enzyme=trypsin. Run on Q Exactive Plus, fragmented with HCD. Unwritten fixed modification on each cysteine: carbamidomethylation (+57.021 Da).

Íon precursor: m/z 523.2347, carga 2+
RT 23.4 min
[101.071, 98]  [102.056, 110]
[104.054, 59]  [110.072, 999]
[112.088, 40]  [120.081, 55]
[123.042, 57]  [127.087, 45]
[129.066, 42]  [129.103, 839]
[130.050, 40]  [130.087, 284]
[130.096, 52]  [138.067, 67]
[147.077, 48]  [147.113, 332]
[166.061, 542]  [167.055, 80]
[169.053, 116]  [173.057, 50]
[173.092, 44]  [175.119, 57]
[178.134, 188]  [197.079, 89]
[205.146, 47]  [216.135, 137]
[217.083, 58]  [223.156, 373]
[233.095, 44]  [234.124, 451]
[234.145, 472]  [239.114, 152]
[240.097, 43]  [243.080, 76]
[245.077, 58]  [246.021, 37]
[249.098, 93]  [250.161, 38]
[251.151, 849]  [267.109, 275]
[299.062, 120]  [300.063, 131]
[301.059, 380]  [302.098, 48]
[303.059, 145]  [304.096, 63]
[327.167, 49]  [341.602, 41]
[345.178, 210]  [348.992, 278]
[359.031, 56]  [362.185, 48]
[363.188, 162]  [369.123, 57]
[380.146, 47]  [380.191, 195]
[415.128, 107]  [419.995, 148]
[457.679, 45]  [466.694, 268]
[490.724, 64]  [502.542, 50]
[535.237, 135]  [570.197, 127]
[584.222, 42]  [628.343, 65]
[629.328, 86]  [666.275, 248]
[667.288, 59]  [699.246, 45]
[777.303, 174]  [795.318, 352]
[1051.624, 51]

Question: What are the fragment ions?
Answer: 147.113 [y1] | 234.145 [y2] | 363.188 [y3] | 535.237 [y5] | 666.275 [y6] | 795.318 [y7] | 466.694 [y8²⁺] | 251.151 [b2] | 380.191 [b3] | 129.103 [y1-H2O] | 130.087 [y1-NH3] | 216.135 [y2-H2O] | 345.178 [y3-H2O] | 777.303 [y7-H2O] | 362.185 [b3-H2O] | 223.156 [a2] | 173.057 [internal GD] | 217.083 [internal ES] | 239.114 [internal HE-CO] | 245.077 [internal DE] | 249.098 [internal HE-H2O] | 267.109 [internal HE] | 302.098 [internal GDE] | 304.096 [internal MGD] | 102.056 [imm(E)] | 104.054 [imm(M)] | 110.072 [imm(H)]

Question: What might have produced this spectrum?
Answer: LHEMGDESK
Probability correct: 0.99

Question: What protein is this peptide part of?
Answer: Phosphoinositide phosphatase SAC7 (SAC7, Q9C5G5), residues 154 to 162 (other genes whose proteins hold it: 1).